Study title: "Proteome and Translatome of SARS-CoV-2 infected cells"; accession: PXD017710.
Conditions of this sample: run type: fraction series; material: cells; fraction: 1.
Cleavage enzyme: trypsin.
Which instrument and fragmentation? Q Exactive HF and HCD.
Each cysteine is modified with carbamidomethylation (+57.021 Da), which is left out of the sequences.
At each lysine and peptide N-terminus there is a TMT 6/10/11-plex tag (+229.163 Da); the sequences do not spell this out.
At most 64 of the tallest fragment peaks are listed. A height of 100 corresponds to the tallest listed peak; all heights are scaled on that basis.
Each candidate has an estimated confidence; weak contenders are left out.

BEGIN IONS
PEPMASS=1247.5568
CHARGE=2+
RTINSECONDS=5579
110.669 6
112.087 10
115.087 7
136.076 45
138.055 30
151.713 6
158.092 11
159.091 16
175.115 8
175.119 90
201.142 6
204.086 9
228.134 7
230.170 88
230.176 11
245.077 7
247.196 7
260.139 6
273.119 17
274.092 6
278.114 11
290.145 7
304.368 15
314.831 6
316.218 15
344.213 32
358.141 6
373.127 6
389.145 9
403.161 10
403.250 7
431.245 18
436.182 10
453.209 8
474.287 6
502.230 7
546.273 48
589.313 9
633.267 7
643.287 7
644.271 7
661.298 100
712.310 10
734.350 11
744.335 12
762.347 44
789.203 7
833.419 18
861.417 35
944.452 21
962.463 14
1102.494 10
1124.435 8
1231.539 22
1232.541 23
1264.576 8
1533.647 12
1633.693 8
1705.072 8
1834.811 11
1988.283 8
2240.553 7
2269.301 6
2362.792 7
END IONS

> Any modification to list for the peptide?
Modifications to report: none.

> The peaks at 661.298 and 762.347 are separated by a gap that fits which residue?
The step is 101.049; threonine (T) has residue mass 101.048 and matches it.

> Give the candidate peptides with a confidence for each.
NSDDTVTWDEYNIQMYDR (99%)

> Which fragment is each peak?
imm(R-NH3) at 112.087, imm(Y) at 136.076, y1-NH3+ at 158.092, imm(W) at 159.091, y1+ at 175.119, internal-NI at 228.134, intact tag at 230.170, internal-DE at 245.077, y2-NH3+ at 273.119, internal-YN at 278.114, y2+ at 290.145, a1+ at 316.218, b1+ at 344.213, internal-TWD at 403.161, a2+ at 403.250, b2+ at 431.245, y3-NH3+ at 436.182, y3+ at 453.209, internal-VTWD at 502.230, b3+ at 546.273, b4-H2O+ at 643.287, b4-NH3+ at 644.271, b4+ at 661.298, y5+ at 712.310, a5+ at 734.350, b5-H2O+ at 744.335, b5+ at 762.347, a6+ at 833.419, b6+ at 861.417, b7-H2O+ at 944.452, b7+ at 962.463, y8+ at 1102.494, y9+ at 1231.539, y9+ isotope at 1232.541, y12+ at 1633.693

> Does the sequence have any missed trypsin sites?
It has none.

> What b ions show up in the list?
b1, b2, b3, b4, b5, b6 and b7.